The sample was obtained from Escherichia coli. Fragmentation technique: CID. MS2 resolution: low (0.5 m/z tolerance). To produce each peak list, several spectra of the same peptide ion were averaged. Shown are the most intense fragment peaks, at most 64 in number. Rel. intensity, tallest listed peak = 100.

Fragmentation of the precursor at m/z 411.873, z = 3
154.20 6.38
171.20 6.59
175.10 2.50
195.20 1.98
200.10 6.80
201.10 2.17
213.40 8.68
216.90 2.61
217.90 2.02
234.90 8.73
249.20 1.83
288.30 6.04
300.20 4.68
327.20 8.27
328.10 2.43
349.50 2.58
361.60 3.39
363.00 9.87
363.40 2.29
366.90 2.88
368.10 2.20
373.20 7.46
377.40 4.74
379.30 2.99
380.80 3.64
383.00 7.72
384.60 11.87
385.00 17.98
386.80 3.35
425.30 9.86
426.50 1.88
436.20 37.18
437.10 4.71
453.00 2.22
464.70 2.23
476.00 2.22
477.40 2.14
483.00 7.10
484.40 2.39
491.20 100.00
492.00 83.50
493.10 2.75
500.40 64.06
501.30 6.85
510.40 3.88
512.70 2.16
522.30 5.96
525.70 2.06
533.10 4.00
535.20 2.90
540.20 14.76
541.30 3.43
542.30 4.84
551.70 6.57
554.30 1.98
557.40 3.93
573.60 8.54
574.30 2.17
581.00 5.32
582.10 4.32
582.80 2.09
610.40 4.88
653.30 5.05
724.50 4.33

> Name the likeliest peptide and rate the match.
{"SM(ox)QFALDHLR": 0.99}

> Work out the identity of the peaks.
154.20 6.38 ?
171.20 6.59 ?
175.10 2.50 y1
195.20 1.98 ?
200.10 6.80 ?
201.10 2.17 ?
213.40 8.68 y3²⁺
216.90 2.61 ?
217.90 2.02 ?
234.90 8.73 b2
249.20 1.83 ?
288.30 6.04 ?
300.20 4.68 ?
327.20 8.27 y5²⁺
328.10 2.43 ?
349.50 2.58 ?
361.60 3.39 ?
363.00 9.87 b3
363.40 2.29 ?
366.90 2.88 ?
368.10 2.20 ?
373.20 7.46 ?
377.40 4.74 ?
379.30 2.99 ?
380.80 3.64 ?
383.00 7.72 ?
384.60 11.87 ?
385.00 17.98 ?
386.80 3.35 ?
425.30 9.86 y3
426.50 1.88 ?
436.20 37.18 y7²⁺
437.10 4.71 ?
453.00 2.22 ?
464.70 2.23 ?
476.00 2.22 ?
477.40 2.14 ?
483.00 7.10 ?
484.40 2.39 ?
491.20 100.00 y8-H2O²⁺
492.00 83.50 ?
493.10 2.75 ?
500.40 64.06 y8²⁺
501.30 6.85 ?
510.40 3.88 ?
512.70 2.16 ?
522.30 5.96 ?
525.70 2.06 ?
533.10 4.00 ?
535.20 2.90 ?
540.20 14.76 y4
541.30 3.43 y4 13C
542.30 4.84 ?
551.70 6.57 ?
554.30 1.98 ?
557.40 3.93 ?
573.60 8.54 y9²⁺
574.30 2.17 ?
581.00 5.32 ?
582.10 4.32 ?
582.80 2.09 ?
610.40 4.88 ?
653.30 5.05 y5
724.50 4.33 ?

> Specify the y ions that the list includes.
y1, y3, y4, y5, y7, y8 and y9.

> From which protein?
Esterase YpfH (ypfH, P76561), residues 197 to 206.

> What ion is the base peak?
The signal at m/z 491.20 corresponds to y8-H2O²⁺, namely the last 8 residues (QFALDHLR), charge 2+ after loss of water.

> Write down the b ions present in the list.
b2 and b3.